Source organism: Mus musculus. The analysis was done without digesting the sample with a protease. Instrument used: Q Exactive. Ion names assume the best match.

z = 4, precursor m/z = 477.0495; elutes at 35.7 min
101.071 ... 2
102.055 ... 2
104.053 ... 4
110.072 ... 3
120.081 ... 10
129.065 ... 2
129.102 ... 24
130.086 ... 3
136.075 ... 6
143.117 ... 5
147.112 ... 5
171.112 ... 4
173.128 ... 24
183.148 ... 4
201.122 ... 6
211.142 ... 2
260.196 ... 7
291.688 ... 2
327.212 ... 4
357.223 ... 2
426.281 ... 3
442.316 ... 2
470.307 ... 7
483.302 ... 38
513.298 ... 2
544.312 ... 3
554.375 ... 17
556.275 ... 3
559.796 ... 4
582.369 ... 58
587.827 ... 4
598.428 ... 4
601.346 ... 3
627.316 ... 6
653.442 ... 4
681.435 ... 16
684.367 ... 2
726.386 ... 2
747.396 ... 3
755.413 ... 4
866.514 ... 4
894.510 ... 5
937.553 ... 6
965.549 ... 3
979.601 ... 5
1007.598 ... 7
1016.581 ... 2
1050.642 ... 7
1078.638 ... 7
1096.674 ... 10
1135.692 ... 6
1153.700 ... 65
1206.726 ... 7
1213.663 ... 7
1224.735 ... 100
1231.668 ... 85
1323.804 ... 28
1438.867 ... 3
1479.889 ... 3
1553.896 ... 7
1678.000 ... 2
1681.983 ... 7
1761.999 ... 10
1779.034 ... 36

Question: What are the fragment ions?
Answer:
147.11 → y1
260.20 → y2
598.43 → y5
1096.67 → y10
1153.70 → y11
1224.74 → y12
1323.80 → y13
1479.89 → y15
327.21 → b3
426.28 → b4
483.30 → b5
582.37 → b6
291.69 → b6 2+
681.44 → b7
866.51 → b10
129.10 → y1-H2O
130.09 → y1-NH3
1135.69 → y11-H2O
1206.73 → y12-H2O
554.38 → a6
653.44 → a7
101.07 → internal AG-CO
129.07 → internal AG
143.12 → internal AV-CO
171.11 → internal AV
183.15 → internal PI-CO
211.14 → internal PI

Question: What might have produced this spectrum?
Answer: RAVVGVVAGGGRIDKPILK
Conf.: 99%

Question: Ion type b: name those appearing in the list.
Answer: b3, b4, b5, b6, b7 and b10.

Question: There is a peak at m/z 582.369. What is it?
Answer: Peak m/z 582.369 -> b6: the first 6 residues (RAVVGV), charge 1+.

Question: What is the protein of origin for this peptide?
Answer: Large ribosomal subunit protein uL2 (Rpl8, P62918), residues 163 to 181.